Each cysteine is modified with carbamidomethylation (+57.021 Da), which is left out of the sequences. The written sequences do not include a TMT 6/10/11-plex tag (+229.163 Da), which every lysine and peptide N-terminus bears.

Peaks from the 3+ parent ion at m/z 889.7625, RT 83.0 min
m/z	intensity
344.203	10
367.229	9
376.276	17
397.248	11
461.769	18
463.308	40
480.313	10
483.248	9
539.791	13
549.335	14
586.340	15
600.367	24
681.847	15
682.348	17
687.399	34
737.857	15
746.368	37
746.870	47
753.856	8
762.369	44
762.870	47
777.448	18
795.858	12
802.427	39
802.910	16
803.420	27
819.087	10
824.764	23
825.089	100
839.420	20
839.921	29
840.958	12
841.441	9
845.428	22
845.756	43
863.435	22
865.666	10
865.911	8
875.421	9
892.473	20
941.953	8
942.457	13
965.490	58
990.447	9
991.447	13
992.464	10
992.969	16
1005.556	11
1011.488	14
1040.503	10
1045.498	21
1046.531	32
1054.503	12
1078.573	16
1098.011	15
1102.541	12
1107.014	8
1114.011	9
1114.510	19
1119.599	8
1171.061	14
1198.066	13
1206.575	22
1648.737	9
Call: HIS(+79.97)LDDINNEEIYDSHSK (prob. 99%)
Monoisotopic mass: 2666.2631 Da
Intensity explained: 46%
Cleavages seen: 11 of 17
Protein: Uncharacterized protein (PF3D7_1312800, Q8IEJ4)
Neutral mass: 2666.266 Da
Interpreted peaks:
344.203	10	y4++
367.229	9	b1+
376.276	17	y1+
397.248	11	unknown
461.769	18	unknown
463.308	40	y2+
480.313	10	b2+
483.248	9	y6++
539.791	13	y7++
549.335	14	b3-H3PO4+
586.340	15	unknown
600.367	24	y3+
681.847	15	b10-H3PO4++
682.348	17	b10-H3PO4++ isotope
687.399	34	y4+
737.857	15	unknown
746.368	37	b11-H3PO4++
746.870	47	b11-H3PO4++ isotope
753.856	8	unknown
762.369	44	unknown
762.870	47	unknown
777.448	18	b5-H3PO4+
795.858	12	unknown
802.427	39	y5+
802.910	16	b12-H3PO4++
803.420	27	unknown
819.087	10	unknown
824.764	23	unknown
825.089	100	unknown
839.420	20	y12++
839.921	29	y12++ isotope
840.958	12	unknown
841.441	9	unknown
845.428	22	unknown
845.756	43	unknown
863.435	22	unknown
865.666	10	unknown
865.911	8	unknown
875.421	9	b5+
892.473	20	b6-H3PO4+
941.953	8	b14-H3PO4++
942.457	13	b14-H3PO4++ isotope
965.490	58	y6+
990.447	9	b6+
991.447	13	unknown
992.464	10	unknown
992.969	16	unknown
1005.556	11	b7-H3PO4+
1011.488	14	unknown
1040.503	10	unknown
1045.498	21	y16-H3PO4++
1046.531	32	unknown
1054.503	12	unknown
1078.573	16	y7+
1098.011	15	unknown
1102.541	12	unknown
1107.014	8	unknown
1114.011	9	unknown
1114.510	19	unknown
1119.599	8	b8-H3PO4+
1171.061	14	unknown
1198.066	13	unknown
1206.575	22	unknown
1648.737	9	unknown

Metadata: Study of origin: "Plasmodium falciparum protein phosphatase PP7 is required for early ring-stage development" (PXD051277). organism=Plasmodium falciparum 3D7. Recorded for this sample: strain: 3D7 DiCre PP7-HA:loxP; material: schizonts (saponin-lysed parasite pellet); medium: RPMI 1640 with Albumax II in human erythrocytes; extract: SMOAC phosphopeptide enrichment, basic reversed-phase fractionation; tmt channels: vehicle (DMSO) vs rapamycin-induced PP7 disruption, 5 each; fraction: fraction 4. The protease used was trypsin. Recorded with CID fragmentation (instrument: Orbitrap Eclipse).